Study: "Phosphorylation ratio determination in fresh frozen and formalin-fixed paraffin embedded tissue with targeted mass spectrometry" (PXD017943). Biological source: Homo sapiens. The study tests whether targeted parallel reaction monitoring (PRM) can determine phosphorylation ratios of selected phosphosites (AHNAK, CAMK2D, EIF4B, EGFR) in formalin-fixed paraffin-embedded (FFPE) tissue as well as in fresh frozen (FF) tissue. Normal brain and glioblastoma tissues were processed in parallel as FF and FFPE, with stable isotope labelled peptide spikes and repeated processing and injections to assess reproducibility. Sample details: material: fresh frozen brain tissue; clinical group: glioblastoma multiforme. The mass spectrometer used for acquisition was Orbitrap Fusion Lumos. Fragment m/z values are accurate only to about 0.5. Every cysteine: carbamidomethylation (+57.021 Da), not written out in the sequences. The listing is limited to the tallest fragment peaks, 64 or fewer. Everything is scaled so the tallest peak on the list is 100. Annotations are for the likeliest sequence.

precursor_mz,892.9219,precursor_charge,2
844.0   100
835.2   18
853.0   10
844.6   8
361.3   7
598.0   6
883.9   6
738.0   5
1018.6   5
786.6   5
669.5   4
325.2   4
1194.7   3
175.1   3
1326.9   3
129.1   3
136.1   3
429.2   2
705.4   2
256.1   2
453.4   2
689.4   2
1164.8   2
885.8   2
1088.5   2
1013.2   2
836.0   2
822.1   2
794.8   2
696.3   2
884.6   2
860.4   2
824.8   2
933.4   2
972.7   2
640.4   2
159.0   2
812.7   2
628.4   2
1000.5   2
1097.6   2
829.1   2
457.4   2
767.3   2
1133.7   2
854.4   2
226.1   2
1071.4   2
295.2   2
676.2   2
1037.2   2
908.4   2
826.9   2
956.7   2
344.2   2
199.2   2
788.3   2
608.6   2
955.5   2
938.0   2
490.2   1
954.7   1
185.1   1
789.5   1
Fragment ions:
129.1 a1
175.1 y1
256.1 b2
325.2 b3-H3PO4
361.3 y2
453.4 b4-H3PO4
669.5 b6-H3PO4
844.0 prec-H3PO4++
883.9 prec-H2O++
1018.6 y8
1326.9 b12-H3PO4
Interpretation: RVS(ph)QTDNSITLEWR 0.90; or RVSQT(ph)DNSITLEWR 0.10
Same sequence; the site is what is uncertain.
Mods: phosphorylation on S3 | Formula: C72H118N23O28P | Mass error: +2.1 ppm | Intensity explained: 50% | Bond coverage: 4 of 13 | Measured neutral mass: 1783.829 Da | Order not shown by the fragments: R1-V2, S3-D6, N7-E12